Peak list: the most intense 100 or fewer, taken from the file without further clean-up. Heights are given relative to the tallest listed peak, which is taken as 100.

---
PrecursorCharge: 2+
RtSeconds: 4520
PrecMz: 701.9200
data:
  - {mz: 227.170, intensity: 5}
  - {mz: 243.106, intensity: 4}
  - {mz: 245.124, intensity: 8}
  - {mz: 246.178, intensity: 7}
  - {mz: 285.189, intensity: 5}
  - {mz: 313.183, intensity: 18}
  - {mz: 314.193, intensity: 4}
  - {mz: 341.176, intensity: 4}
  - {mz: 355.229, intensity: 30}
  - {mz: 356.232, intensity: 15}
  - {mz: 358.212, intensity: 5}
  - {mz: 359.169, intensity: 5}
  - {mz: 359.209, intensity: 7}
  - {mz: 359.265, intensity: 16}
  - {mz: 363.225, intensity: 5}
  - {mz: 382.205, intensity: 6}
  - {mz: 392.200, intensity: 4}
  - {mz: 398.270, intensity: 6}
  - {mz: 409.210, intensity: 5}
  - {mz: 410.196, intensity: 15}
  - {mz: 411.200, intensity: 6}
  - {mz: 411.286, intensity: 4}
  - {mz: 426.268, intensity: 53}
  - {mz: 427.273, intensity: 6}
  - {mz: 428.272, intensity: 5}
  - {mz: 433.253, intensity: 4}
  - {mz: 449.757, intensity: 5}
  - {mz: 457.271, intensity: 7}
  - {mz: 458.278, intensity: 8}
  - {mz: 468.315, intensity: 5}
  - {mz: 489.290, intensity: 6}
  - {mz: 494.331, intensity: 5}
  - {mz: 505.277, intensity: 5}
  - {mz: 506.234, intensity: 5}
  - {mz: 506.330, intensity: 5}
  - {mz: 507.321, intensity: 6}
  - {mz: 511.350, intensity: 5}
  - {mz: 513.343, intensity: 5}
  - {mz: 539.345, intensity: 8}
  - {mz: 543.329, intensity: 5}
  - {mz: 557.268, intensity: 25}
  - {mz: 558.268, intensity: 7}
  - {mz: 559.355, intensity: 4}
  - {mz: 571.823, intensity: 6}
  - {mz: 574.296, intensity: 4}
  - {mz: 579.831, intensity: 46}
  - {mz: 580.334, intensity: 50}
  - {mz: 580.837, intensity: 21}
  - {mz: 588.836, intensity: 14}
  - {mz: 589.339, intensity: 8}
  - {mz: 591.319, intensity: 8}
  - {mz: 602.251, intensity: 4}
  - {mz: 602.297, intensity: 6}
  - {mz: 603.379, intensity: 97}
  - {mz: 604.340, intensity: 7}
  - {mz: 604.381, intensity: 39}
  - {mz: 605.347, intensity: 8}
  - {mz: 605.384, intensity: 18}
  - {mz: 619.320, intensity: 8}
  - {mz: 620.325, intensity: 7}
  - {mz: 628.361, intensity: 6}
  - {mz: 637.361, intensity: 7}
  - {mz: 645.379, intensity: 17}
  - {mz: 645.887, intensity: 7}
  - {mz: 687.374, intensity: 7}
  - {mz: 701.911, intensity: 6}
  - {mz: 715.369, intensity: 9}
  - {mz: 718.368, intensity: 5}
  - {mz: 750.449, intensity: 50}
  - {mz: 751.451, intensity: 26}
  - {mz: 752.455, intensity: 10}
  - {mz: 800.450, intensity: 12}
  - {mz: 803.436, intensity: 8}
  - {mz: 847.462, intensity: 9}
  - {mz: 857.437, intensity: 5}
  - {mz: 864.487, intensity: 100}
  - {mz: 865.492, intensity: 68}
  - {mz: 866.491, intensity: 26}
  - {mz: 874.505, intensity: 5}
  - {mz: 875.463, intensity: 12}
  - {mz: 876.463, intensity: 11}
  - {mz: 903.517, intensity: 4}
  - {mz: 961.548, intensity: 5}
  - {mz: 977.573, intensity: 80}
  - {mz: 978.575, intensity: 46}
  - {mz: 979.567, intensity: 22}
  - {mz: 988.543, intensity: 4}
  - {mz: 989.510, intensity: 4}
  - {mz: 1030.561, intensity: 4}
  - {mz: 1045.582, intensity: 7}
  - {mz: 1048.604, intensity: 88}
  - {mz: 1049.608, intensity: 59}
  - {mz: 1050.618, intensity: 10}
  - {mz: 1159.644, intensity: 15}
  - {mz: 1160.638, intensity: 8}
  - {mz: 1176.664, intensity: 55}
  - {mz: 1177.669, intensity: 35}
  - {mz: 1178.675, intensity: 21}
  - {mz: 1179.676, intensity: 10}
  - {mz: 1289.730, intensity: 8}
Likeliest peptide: ILQAINFPFLVK [0.99]
Explained intensity: 70%
Neutral mass: 1401.825 Da
Peak labels: b_2 at 227.170; internal FP at 245.124; y_2 at 246.178; internal LQA at 313.183; b_3 at 355.229; b_3 isotope at 356.232; internal PFL at 358.212; internal NFP at 359.169; y_3 at 359.265; a_4 at 398.270; b_4 at 426.268; b_4 isotope at 427.273; y_8++ at 489.290; internal FPFL at 505.277; internal NFPF at 506.234; y_4 at 506.330; b_5 at 539.345; y_10++ at 588.836; y_10++ isotope at 589.339; y_5 at 603.379; y_5 isotope at 604.381; y_5 2nd isotope at 605.384; y_11++ at 645.379; y_6 at 750.449; y_6 isotope at 751.451; y_6 2nd isotope at 752.455; b_7 at 800.450; y_7-NH3 at 847.462; y_7 at 864.487; y_7 isotope at 865.492; y_7 2nd isotope at 866.491; y_8 at 977.573; y_8 isotope at 978.575; y_9 at 1048.604; y_9 isotope at 1049.608; y_9 2nd isotope at 1050.618; y_10-NH3 at 1159.644; y_10-NH3 isotope at 1160.638; y_10 at 1176.664; y_10 isotope at 1177.669; y_10 2nd isotope at 1178.675; y_10 3rd isotope at 1179.676; y_11 at 1289.730

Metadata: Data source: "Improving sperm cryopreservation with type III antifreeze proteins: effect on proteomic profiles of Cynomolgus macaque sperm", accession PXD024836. Sample details: organism: Macaca fascicularis; material: sperm. enzyme=trypsin. Mass spectrometer: timsTOF Pro.